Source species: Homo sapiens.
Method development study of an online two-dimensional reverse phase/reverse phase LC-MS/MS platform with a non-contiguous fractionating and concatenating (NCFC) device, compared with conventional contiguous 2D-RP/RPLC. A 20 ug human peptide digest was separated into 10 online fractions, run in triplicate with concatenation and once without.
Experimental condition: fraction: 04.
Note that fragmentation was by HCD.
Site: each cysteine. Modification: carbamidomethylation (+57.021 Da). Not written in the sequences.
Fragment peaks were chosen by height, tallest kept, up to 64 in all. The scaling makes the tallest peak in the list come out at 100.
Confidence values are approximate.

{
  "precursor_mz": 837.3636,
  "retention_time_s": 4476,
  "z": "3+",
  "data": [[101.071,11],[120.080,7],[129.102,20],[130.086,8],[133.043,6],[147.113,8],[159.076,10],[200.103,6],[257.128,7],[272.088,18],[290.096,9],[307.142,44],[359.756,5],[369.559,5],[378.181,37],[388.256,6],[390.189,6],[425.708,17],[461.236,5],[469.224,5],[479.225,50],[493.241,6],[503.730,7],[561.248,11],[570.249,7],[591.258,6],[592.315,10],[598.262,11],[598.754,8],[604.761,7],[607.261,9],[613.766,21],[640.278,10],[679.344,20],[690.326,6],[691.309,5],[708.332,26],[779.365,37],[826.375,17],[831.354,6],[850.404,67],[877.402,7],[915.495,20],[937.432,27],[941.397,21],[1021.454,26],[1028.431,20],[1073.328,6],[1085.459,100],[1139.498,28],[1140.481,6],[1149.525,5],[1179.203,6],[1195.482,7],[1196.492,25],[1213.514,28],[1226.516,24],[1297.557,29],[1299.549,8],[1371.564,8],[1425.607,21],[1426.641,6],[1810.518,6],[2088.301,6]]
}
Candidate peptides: {"KGGSYSQAASSDSAQGSDM(ox)SLTACK": "firm"}
Molecular formula: C98H160N30O43S2 | Calculated monoisotopic mass: 2509.0697 Da | Bond coverage: 18 of 24 | Observed mass: 2509.069 Da | Order not shown by the fragments: K1-Y5, S6-Q7, S11-D12
Ion assignments: 147.113 = y1; 307.142 = y2; 378.181 = y3; 479.225 = y4; 592.315 = y5; 679.344 = y6; 826.375 = y7; 941.397 = y8; 1028.431 = y9; 1085.459 = y10; 1213.514 = y11; 607.261 = y11 2+; 1371.564 = y13; 493.241 = b5; 708.332 = b7; 779.365 = b8; 390.189 = b8 2+; 850.404 = b9; 425.708 = b9 2+; 937.432 = b10; 469.224 = b10 2+; 1139.498 = b12; 570.249 = b12 2+; 1226.516 = b13; 613.766 = b13 2+; 1297.557 = b14; 1425.607 = b15; 129.102 = y1-H2O; 130.086 = y1-NH3; 877.402 = y8-CH4SO; 1021.454 = y10-CH4SO; 1196.492 = y11-NH3; 598.262 = y11-H2O 2+; 598.754 = y11-NH3 2+; 690.326 = b7-H2O; 691.309 = b7-NH3; 503.730 = b11-H2O 2+; 561.248 = b12-H2O 2+; 604.761 = b13-H2O 2+; 640.278 = b14-H2O 2+; 831.354 = precursor-H2O 3+; 159.076 = internal AS; 200.103 = internal QA; 272.088 = internal SSD-H2O; 290.096 = internal SSD; 101.071 = imm(Q); 133.043 = imm(C(cam))